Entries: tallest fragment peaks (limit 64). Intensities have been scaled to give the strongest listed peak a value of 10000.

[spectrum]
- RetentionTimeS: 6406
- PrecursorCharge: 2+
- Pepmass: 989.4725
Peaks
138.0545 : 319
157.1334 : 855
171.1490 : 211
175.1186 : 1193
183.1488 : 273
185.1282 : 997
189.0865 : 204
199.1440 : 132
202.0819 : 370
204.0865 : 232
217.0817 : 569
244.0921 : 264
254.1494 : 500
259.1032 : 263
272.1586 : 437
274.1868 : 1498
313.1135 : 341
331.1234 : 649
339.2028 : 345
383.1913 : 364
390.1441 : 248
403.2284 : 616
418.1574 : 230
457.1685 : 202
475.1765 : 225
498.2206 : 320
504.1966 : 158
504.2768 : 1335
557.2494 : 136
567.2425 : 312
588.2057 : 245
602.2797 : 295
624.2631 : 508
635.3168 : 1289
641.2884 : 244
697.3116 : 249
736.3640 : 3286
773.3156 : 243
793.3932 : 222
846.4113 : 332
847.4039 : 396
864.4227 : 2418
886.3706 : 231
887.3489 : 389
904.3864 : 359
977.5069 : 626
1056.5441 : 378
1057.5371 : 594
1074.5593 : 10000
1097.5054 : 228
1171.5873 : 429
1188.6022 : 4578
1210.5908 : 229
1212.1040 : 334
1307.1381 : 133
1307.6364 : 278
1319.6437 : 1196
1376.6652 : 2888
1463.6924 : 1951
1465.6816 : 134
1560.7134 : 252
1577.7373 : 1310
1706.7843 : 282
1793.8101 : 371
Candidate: ALSENSGMNPIQTMTEVR
Estimated confidence: high
Elemental formula: C80H136N24O30S2
Mass error: +0.4 ppm
Protein: T-complex protein 1 subunit epsilon (Cct5, P80316)
Taxon: Mus musculus
Peptide ends: one end was not made by the enzyme
Assigned peaks:
a2+: 157.1334
y1+: 175.1186
b2+: 185.1282
internal-SE-CO: 189.0865
internal-NS: 202.0819
internal-SE: 217.0817
internal-EN: 244.0921
b3-H2O+: 254.1494
internal-NSG: 259.1032
b3+: 272.1586
y2+: 274.1868
internal-SEN-H2O: 313.1135
internal-SEN: 331.1234
internal-PIQ: 339.2028
b4-H2O+: 383.1913
internal-NSGM: 390.1441
y3+: 403.2284
internal-SENS: 418.1574
b5-NH3+: 498.2206
y4+: 504.2768
b6+: 602.2797
y5+: 635.3168
b7-H2O+: 641.2884
y6+: 736.3640
b8-NH3+: 773.3156
y7-H2O+: 846.4113
y7-NH3+: 847.4039
y7+: 864.4227
b9-H2O+: 886.3706
b9-NH3+: 887.3489
b9+: 904.3864
y8+: 977.5069
y9-H2O+: 1056.5441
y9-NH3+: 1057.5371
y9+: 1074.5593
y10+: 1188.6022
y11+: 1319.6437
y12+: 1376.6652
y13+: 1463.6924
y14-NH3+: 1560.7134
y14+: 1577.7373
y15+: 1706.7843
y16+: 1793.8101

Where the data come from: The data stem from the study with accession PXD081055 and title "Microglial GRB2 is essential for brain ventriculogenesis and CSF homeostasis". The origin of the sample is Mus musculus. Experimental condition: material: whole brain; genotype: wild type (Grb2 fl/fl control). For digestion, trypsin was used. Instrument = Q Exactive Plus; fragmentation = HCD.